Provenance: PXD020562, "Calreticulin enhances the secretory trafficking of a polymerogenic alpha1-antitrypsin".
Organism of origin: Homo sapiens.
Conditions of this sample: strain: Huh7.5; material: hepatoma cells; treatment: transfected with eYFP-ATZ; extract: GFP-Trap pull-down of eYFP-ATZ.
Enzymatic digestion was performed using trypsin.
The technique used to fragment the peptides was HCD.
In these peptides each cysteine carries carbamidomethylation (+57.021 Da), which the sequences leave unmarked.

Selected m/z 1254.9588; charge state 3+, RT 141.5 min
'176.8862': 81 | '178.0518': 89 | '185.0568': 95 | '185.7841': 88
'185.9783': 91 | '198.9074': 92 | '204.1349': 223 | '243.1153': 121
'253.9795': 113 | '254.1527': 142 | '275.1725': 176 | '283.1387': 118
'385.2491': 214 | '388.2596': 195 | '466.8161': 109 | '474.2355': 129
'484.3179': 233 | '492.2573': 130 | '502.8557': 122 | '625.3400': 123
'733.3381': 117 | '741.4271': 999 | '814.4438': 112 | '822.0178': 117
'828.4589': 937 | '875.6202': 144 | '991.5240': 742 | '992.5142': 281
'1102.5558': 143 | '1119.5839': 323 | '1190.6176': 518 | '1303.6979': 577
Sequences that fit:
1) ASLLVSNQNGNM[+15.9949]YTSSVYGSLASVLAQYSPQQLAGK, 0.90
Formula: C163H260N44O56S | Theoretical neutral mass: 3761.8571 Da | Precursor mass error: -0.7 ppm | Share of listed intensity explained: 70% | Bonds covered: 11 of 35 | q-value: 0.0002 | Protein: Hydroxymethylglutaryl-CoA synthase, cytoplasmic (HMGCS1, Q01581) | Species: Homo sapiens | Residues whose order the peaks leave open: A1-L4, S6-V24, P30-Q32, G35-K36
Fragment assignments:
y7	741.43
y8	828.46
y9	991.52
y12	1303.70
y11	1190.62
y10	1119.58
b5	484.32
y2	204.13
b4	385.25
y4	388.26
y3	275.17
y10-17	1102.56
b3-18	254.15